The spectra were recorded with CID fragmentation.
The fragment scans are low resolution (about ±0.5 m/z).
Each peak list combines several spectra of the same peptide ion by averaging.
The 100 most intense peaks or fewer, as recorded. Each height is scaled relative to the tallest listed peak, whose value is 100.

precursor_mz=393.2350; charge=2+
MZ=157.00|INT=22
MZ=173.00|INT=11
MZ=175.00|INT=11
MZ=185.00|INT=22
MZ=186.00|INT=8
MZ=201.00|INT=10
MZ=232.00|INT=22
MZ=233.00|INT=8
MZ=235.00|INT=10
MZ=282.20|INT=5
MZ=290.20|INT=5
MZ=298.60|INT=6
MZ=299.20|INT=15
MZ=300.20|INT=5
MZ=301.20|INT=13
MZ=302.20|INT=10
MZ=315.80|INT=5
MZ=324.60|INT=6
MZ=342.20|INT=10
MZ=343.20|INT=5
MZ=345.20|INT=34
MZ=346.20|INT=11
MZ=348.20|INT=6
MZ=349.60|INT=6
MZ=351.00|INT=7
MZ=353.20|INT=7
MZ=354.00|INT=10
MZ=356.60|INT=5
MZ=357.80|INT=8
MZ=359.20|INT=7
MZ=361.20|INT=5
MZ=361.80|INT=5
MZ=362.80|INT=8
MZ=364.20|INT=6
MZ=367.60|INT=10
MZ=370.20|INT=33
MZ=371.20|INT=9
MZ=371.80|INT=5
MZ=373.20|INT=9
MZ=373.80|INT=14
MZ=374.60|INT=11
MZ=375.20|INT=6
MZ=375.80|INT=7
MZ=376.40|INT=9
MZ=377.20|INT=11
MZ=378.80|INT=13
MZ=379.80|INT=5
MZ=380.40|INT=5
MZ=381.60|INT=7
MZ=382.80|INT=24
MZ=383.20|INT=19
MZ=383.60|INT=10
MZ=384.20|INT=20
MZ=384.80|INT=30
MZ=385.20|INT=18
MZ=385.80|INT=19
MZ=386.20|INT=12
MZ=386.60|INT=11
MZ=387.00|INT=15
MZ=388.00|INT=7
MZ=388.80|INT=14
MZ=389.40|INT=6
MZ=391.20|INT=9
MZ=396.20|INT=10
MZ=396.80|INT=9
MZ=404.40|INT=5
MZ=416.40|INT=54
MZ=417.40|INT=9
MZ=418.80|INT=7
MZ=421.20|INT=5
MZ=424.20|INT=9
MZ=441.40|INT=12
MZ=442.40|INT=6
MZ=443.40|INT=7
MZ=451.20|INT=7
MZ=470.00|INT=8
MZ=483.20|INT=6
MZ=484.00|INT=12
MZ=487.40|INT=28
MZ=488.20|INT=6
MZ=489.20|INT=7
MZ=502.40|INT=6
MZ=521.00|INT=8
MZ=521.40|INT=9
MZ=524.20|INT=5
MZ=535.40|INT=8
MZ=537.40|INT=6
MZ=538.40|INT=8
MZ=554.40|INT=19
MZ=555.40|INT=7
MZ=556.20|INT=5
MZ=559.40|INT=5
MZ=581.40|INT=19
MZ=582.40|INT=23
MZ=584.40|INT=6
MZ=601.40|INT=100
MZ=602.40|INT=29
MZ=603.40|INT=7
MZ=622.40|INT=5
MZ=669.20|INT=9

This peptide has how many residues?
Peptide length = 8 residues.

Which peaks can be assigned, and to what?
y6	601.40
y4	416.40
y3	345.20
b4	370.20
y6 M+1	602.40
y5	487.40
b2	185.00
y2	232.00
p-18(2+)	384.20
b6	554.40
b3	299.20
b5	441.40
y1	175.00
y4 M+1	417.40
b5-17	424.20
b4 M+1	371.20
b6 M+1	555.40
b4-17	353.20
b6-17	537.40
y5 M+1	488.20
b3-17	282.20

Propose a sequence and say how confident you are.
* ALNAALGR: 99%

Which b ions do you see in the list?
b2, b3, b4, b5 and b6.